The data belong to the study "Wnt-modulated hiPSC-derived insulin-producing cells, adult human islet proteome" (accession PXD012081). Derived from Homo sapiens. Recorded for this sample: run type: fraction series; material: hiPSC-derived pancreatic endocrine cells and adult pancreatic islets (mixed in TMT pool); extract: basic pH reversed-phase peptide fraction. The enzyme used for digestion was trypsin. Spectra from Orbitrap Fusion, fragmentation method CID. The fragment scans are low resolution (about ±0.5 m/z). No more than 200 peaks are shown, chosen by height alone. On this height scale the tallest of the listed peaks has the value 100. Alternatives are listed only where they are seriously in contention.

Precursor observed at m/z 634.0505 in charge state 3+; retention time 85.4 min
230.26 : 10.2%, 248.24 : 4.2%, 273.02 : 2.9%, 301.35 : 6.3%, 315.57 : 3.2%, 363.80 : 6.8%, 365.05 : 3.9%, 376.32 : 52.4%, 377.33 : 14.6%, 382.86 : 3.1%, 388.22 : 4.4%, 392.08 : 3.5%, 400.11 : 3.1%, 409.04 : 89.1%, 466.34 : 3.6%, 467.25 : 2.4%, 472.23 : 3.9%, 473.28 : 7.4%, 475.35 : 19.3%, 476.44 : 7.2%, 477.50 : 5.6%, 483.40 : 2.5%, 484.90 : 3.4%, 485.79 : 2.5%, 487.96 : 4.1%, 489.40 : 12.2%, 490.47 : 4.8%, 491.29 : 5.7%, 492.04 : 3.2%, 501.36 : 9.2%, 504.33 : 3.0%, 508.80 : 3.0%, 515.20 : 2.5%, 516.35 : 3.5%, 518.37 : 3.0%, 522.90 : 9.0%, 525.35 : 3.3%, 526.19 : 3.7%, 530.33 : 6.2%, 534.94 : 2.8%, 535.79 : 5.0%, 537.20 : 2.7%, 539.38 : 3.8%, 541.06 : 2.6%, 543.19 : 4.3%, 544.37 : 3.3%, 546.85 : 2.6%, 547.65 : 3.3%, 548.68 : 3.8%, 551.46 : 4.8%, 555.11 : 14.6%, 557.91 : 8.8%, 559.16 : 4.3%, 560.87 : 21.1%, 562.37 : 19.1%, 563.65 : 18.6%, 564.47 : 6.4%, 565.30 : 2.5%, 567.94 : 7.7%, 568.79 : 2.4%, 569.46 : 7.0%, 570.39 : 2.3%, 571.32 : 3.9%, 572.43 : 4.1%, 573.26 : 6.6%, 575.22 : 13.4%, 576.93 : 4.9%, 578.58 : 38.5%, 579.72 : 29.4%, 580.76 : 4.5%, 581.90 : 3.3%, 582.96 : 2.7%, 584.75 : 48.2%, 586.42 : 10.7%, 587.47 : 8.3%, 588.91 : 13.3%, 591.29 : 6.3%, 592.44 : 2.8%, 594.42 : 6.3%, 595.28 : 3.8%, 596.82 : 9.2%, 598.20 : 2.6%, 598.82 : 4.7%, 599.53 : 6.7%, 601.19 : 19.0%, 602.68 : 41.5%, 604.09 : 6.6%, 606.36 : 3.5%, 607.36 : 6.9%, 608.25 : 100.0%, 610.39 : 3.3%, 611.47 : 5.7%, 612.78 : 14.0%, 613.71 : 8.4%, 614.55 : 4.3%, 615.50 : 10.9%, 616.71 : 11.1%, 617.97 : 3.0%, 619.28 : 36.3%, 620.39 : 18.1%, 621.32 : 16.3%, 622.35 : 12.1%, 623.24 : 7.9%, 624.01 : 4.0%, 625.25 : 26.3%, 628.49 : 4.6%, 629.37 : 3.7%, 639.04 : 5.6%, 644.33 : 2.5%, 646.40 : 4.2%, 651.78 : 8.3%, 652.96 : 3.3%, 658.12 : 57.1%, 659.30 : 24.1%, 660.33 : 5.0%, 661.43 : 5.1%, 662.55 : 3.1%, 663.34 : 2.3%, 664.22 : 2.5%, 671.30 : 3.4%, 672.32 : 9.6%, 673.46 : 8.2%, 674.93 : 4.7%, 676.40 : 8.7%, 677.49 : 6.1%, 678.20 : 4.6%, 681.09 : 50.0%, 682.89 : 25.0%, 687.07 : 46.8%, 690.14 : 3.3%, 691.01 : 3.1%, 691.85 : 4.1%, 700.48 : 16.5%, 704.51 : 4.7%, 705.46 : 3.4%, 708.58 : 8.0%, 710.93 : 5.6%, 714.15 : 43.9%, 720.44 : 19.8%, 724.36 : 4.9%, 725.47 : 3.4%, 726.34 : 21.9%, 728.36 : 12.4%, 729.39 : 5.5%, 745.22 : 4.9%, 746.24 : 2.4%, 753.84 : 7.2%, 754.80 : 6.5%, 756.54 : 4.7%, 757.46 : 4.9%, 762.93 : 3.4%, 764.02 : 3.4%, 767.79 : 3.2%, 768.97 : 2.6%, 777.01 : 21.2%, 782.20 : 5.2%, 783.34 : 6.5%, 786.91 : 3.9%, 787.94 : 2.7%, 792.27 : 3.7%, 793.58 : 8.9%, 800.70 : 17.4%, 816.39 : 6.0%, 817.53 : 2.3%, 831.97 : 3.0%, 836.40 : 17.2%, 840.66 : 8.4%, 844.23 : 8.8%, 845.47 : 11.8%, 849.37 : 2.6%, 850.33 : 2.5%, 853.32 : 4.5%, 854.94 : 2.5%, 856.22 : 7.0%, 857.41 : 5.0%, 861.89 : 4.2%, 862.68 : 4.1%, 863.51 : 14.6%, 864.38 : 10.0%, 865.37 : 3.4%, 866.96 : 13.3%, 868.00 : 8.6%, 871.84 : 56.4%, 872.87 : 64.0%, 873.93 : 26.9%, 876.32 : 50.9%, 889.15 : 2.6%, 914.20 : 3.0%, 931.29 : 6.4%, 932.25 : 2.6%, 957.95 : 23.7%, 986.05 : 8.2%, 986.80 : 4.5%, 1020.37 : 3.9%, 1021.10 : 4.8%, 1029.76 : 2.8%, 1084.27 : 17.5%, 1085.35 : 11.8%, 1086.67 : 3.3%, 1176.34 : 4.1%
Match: [TMT6plex]-ASLQVQLDAVNK[TMT6plex]R
Match confidence: high
Formula: C77[13C]8H148N22[15N]2O24
Backbone bonds with an ion: 9 of 12
Protein: Tripartite motif-containing protein 2 (TRIM2, Q9C040)
Observed mass: 1899.130 Da
Order taken from the database: Q4-V5, L7-D8, N11-K12
Explained peaks: 388.22 -> b2 | 409.04 -> y5^2 | 501.36 -> b3 | 522.90 -> y7^2 | 578.58 -> b9^2 | 646.40 -> y3 | 700.48 -> y10^2 or a5 | 728.36 -> b5 | 729.39 -> b5+i | 800.70 -> y12^2 | 863.51 -> b12^2